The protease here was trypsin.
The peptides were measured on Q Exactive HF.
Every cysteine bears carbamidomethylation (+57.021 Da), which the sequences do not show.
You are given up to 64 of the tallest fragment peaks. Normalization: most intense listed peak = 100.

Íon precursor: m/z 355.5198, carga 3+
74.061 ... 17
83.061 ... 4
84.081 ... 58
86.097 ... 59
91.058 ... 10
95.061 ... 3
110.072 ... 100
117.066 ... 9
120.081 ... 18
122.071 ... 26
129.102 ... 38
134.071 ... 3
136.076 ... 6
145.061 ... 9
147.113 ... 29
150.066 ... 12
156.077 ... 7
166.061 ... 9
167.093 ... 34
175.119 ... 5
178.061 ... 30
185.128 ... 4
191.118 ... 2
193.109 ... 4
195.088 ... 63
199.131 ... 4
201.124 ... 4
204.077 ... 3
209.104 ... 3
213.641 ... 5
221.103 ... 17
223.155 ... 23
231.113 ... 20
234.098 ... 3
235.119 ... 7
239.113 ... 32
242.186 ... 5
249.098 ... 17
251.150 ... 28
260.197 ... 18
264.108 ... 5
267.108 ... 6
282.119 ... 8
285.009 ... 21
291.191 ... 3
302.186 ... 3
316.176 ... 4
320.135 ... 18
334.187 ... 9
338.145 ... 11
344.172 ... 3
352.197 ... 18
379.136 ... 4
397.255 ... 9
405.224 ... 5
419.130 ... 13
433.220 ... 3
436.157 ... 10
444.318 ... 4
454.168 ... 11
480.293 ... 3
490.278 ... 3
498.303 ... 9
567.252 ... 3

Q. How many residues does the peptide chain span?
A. The peptide is 10 residues long.

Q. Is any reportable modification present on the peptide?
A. Negative.

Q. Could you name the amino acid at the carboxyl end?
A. K, that is, lysine.

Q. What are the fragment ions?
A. 147.11 y1+ +K | 74.06 y1++ | 260.20 y2+ +L | 397.26 y3+ +H | 199.13 y3++ | 498.30 y4+ +T | 195.09 b2+ +GH | 282.12 b3+ +S | 454.17 b5+ +GD | 567.25 b6+ +L | 129.10 y1-H2O+ | 242.19 y2-H2O+ | 480.29 y4-H2O+ | 264.11 b3-H2O+ | 436.16 b5-H2O+ | 167.09 a2+ | 117.07 int(SG-CO) | 145.06 int(SG) | 221.10 int(TH-H2O) | 223.16 int(HL-CO) | 239.11 int(TH) | 251.15 int(HL) | 334.19 int(LTH-H2O) | 352.20 int(LTH) | 84.08 imm(K-NH3) | 86.10 imm(L/I) | 110.07 imm(H)

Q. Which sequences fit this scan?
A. GHSGDLTHLK
Assignment confidence: secure

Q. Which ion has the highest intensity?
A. m/z 110.072 is labelled imm(H), which refers to the immonium ion of histidine.

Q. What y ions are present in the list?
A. y1, y2, y3 and y4.